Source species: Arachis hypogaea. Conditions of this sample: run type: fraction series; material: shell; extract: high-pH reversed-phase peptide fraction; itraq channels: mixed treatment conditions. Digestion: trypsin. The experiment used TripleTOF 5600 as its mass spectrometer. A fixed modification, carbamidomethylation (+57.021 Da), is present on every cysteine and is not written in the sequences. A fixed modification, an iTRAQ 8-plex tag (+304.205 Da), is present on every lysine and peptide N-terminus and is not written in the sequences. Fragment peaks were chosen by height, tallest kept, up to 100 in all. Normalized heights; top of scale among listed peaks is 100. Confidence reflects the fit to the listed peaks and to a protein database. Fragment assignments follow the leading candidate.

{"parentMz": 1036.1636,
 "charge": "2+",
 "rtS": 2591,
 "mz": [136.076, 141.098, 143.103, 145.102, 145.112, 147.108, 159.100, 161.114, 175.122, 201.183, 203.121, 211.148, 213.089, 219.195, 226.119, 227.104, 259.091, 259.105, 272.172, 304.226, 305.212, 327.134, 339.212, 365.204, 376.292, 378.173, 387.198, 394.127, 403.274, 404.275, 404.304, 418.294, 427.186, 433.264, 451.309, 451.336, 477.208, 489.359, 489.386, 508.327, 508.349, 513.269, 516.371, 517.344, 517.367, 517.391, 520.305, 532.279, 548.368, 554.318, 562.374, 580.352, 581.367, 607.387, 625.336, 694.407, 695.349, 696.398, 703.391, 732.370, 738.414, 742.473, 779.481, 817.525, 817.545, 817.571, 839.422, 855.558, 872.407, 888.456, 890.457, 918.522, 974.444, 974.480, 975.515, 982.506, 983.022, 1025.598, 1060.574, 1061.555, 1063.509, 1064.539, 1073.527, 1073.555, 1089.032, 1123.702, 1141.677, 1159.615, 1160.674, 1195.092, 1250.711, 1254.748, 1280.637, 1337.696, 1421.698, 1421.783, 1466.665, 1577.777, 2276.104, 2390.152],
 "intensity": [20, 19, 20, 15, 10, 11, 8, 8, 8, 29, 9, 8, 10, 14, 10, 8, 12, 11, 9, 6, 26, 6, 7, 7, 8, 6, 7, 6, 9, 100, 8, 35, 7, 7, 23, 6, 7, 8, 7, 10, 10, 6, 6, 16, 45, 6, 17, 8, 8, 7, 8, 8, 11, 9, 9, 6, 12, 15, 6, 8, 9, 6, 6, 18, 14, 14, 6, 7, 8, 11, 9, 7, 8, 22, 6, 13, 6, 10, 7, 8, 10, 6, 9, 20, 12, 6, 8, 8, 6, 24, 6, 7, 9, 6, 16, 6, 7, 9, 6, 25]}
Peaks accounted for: 305.21 = cleaved tag, 376.29 = a1, 404.28 = b1, 451.31 = y1, 508.35 = y2, 517.37 = b2, 742.47 = b4, 817.55 = y5, 855.56 = b5, 1141.68 = b8, 1254.75 = b9
Assignment: VIPQLQSALPLVGK (prob. 99%)
Modifications: only the fixed ones; Chemical formula: C82[13C]14H167N23[15N]2O24; Calculated mass: 2070.3026 Da; Precursor error: +4.8 ppm; Explained intensity: 22%; Bond coverage: 8 of 13; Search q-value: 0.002; Organism: Arachis hypogaea; Precursor neutral mass: 2070.313 Da; Termini: one end was not made by the enzyme